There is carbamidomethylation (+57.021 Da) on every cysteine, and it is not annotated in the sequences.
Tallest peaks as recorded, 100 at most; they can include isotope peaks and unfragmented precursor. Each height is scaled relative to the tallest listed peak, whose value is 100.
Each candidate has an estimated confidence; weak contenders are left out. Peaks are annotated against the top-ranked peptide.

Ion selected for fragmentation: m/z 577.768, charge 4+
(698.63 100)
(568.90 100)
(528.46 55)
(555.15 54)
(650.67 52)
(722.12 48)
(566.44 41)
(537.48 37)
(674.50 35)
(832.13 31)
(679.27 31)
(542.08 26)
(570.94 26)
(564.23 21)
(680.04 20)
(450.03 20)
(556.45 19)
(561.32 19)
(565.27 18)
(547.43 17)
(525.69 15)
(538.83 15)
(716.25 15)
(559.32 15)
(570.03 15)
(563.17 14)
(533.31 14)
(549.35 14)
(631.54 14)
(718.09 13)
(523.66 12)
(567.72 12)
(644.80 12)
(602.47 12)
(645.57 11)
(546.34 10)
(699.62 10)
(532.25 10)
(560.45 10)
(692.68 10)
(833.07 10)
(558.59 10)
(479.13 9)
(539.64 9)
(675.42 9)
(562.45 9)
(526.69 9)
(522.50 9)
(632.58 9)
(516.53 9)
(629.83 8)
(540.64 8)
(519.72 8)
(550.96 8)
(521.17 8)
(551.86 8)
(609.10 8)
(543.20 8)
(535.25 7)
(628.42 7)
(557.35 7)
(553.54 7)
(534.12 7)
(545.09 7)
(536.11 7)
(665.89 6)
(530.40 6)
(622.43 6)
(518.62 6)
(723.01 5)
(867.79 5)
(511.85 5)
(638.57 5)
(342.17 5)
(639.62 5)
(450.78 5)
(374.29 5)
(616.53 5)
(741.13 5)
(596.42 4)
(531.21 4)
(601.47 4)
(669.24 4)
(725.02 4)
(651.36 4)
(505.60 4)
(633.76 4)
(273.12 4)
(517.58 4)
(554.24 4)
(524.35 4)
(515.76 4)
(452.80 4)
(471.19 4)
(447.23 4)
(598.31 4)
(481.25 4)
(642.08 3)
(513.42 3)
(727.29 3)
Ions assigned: y(3) +AQR (374.29); y(15) 2+ (718.09); y(17) 2+ +PM (832.13); y(17) 3+ (555.15); y(21) 3+ (650.67); y(22) 3+ +S (679.27); y(23) 3+ +G (698.63); b(4) (273.12); y(7) or y(14) 2+ (674.50); y(24) 3+ or b(17)-H2O 2+ (722.12)
What it could be: {"SGAGSGSAAPMSPAGHHSSSAAAAQR": 0.99}
Modified residues: none; Monoisotopic mass: 2307.0411 Da; Share of listed intensity explained: 27%; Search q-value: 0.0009; Protein: RRM domain-containing protein (CHLRE_02g095101v5, A0A2K3E1R0); Residues: 1185-1210; Taxon: Chlamydomonas reinhardtii; Measured neutral mass: 2307.043 Da; Stretches of unproven order: S1-A3, G6-A9, P10-M11, S12-A23, A24-R26

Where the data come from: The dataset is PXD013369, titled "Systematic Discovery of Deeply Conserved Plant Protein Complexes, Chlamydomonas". The biological material was derived from Chlamydomonas reinhardtii. The sample: run type: fraction series; strain: UTEX 2337 (cell wall-less); material: whole cells; extract: nuclear extract (CelLytic PN kit); method: size exclusion fractionation (BioSep-SEC-s4000), Orbitrap Fusion; fraction: 27. The digest was prepared with trypsin. Fragment tolerance: 0.5 m/z.